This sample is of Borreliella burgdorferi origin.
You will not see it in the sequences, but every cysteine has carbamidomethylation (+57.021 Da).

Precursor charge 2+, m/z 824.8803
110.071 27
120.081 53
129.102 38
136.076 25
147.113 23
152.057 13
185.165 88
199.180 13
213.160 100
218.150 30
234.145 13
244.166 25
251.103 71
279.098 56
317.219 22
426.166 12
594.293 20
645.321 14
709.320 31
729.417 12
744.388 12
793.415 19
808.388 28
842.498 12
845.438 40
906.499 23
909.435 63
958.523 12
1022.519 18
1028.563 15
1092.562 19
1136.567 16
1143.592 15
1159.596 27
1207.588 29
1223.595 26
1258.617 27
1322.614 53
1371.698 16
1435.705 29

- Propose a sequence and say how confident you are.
  DYFSNLTVDNM(+15.99)VSK
P(correct): 99%
Runners-up: none

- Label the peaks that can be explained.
  F immonium at 120.08; y(1)-H2O at 129.10; Y immonium at 136.08; y(1) at 147.11; y(2) at 234.15; a(2) at 251.10; b(2) at 279.10; b(3) at 426.17; y(5) at 594.29; y(6)-CH4SO at 645.32; y(6) at 709.32; y(7)-CH4SO at 744.39; y(7) at 808.39; y(8)-CH4SO at 845.44; y(8) at 909.44; y(9)-CH4SO at 958.52; y(9) at 1022.52; y(10) at 1136.57; y(11)-CH4SO at 1159.60; y(11) at 1223.60

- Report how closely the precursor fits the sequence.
  m/z calculated: 824.8798. Resulting error: +0.6 ppm.

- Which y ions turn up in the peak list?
  y1, y2, y5, y6, y7, y8, y9, y10 and y11.